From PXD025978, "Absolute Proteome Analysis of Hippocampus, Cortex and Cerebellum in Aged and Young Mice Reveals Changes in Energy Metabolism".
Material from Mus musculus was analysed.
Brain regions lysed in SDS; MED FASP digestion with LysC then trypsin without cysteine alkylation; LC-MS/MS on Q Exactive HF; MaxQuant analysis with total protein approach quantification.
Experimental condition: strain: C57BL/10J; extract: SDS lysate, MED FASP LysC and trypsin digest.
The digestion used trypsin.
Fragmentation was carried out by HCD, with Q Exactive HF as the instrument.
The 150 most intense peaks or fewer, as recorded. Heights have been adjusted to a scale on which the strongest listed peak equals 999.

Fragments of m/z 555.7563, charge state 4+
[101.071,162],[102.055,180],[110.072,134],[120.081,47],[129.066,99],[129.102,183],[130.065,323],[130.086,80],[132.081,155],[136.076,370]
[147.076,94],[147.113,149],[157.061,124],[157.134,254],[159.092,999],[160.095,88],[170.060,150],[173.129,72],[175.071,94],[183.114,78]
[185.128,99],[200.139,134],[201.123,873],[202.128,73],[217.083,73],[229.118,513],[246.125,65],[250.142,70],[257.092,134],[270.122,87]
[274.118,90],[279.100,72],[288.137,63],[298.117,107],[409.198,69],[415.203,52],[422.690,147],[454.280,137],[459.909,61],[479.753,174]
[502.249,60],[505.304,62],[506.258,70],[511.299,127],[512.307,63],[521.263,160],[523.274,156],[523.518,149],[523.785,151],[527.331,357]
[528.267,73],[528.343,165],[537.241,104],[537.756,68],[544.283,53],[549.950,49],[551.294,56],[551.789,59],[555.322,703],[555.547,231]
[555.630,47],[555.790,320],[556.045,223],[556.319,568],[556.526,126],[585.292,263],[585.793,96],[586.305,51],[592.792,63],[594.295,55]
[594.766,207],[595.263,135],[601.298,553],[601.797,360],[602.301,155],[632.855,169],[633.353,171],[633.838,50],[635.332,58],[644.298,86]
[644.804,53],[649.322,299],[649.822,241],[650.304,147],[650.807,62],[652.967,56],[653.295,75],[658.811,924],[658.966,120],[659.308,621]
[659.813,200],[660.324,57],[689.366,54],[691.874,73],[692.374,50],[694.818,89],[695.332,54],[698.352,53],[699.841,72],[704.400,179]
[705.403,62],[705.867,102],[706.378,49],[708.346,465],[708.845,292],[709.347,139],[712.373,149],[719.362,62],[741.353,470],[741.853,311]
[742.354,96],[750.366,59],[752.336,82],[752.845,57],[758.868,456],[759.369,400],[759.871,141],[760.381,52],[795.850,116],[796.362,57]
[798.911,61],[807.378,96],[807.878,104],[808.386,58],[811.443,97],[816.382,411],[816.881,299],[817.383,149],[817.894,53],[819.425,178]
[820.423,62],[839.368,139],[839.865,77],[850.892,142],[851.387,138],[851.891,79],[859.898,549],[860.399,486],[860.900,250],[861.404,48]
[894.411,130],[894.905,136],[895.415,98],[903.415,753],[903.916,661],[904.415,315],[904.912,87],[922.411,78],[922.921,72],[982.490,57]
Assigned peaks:
- y(1) +K, 147.113
- y(8)²⁺, 479.753
- y(10)²⁺ +NE, 601.298
- y(11)²⁺ +D, 658.811
- y(12)²⁺ +V, 708.346
- y(13)²⁺ +T, 758.868
- y(14)²⁺ +D, 816.382
- y(15)²⁺ +S, 859.898
- y(16)²⁺ +S, 903.415
- b(2) +VE, 229.118
- b(3) +W, 415.203
- y(1)-H2O, 129.102
- y(1)-NH3, 130.086
- y(14)-H2O²⁺, 807.378
- y(15)-H2O²⁺, 850.892
- y(16)-H2O²⁺, 894.411
- a(2), 201.123
- int(SS-CO), 147.076
- int(SS-H2O), 157.061
- int(SS), 175.071
- int(DT), 217.083
- int(WS-CO), 246.125
- int(WS), 274.118
- Imm-E, 102.055
- Imm-H, 110.072
- Imm-W, 159.092
- Imm-W isotope, 160.095
- a(2) isotope, 202.128
- y(10)²⁺ isotope, 601.797
- y(10)²⁺ 2nd isotope, 602.301
- y(11)²⁺ isotope, 659.308
- y(11)²⁺ 2nd isotope, 659.813
- y(12)²⁺ isotope, 708.845
- y(12)²⁺ 2nd isotope, 709.347
- y(13)²⁺ isotope, 759.369
- y(13)²⁺ 2nd isotope, 759.871
- y(14)-H2O²⁺ isotope, 807.878
- y(14)-H2O²⁺ 2nd isotope, 808.386
- y(14)²⁺ isotope, 816.881
- y(14)²⁺ 2nd isotope, 817.383
- y(15)-H2O²⁺ isotope, 851.387
- y(15)-H2O²⁺ 2nd isotope, 851.891
- y(15)²⁺ isotope, 860.399
- y(15)²⁺ 2nd isotope, 860.900
- y(15)²⁺ 3rd isotope, 861.404
- y(16)-H2O²⁺ isotope, 894.905
- y(16)²⁺ isotope, 903.916
- y(16)²⁺ 2nd isotope, 904.415
- y(16)²⁺ 3rd isotope, 904.912
Peptide call: VEWSSDTVDNEHMGRRSSK (fairly confident, 90%)
Chemical formula: C90H142N30O34S
Calculated monoisotopic mass: 2219.0025 Da
Error: -2.9 ppm
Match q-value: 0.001
Species: Mus musculus
Order taken from the database: V1-E2, N10-E11, H12-S18